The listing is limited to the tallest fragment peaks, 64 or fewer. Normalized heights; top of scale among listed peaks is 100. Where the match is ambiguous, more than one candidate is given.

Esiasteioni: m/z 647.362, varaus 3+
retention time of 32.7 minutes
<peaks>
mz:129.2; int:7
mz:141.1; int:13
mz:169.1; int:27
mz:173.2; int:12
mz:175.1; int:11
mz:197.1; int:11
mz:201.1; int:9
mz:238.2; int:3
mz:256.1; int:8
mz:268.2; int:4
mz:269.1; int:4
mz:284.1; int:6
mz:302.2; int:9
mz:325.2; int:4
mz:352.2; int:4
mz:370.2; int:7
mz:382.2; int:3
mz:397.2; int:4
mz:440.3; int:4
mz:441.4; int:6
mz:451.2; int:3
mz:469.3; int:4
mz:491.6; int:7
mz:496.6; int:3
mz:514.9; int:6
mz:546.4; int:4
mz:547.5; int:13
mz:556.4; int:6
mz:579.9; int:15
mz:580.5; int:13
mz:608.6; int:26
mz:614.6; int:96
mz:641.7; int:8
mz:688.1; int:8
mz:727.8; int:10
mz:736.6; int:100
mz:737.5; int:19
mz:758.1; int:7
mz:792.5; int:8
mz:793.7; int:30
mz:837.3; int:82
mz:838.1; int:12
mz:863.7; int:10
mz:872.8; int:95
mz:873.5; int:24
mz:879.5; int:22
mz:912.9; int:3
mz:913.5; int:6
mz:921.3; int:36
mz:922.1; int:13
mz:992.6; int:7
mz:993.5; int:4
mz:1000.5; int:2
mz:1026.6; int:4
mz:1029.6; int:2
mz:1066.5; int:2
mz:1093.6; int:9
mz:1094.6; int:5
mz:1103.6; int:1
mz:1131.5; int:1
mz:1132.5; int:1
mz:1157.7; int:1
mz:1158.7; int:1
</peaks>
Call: VPASNPTDITFLKPQRR, very strong
Formula: C86H142N26O25 | Matched intensity: 62% | Backbone bonds with an ion: 9 of 16 | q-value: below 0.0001 | Source protein: Protein cordon-bleu (Cobl, Q5NBX1) | Species: Mus musculus | Observed mass: 1939.064 Da | Order not fixed by the main ion series: T7-D8, I9-K13, P14-R16
Fragment matches: a2+ = 169.1 | y1+ = 175.1 | b2+ = 197.1 | b3+ = 268.2 | b5-H2O+ = 451.2 | b5+ = 469.3 | y4+ = 556.4 | y9++ = 579.9 | y16+++ = 614.6 | parent-H2O+++ = 641.7 | y11++ = 688.1 | y12++ = 736.6 | y13++ = 793.7 | y14++ = 837.3 | y15-H2O++ = 863.7 | y15++ = 872.8 | y16++ = 921.3 | y9+ = 1158.7

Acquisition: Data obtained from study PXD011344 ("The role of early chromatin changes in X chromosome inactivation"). Organism: Mus musculus. Experimental condition: strain: TX1072 female embryonic stem cell line or derived clone; material: embryonic stem cell nuclear extract; extract: anti-FLAG immunoprecipitation, on-bead digest. The enzyme used for digestion was trypsin. Note that the data were acquired on Orbitrap Fusion with HCD fragmentation. Fragment tolerance: 0.5 m/z.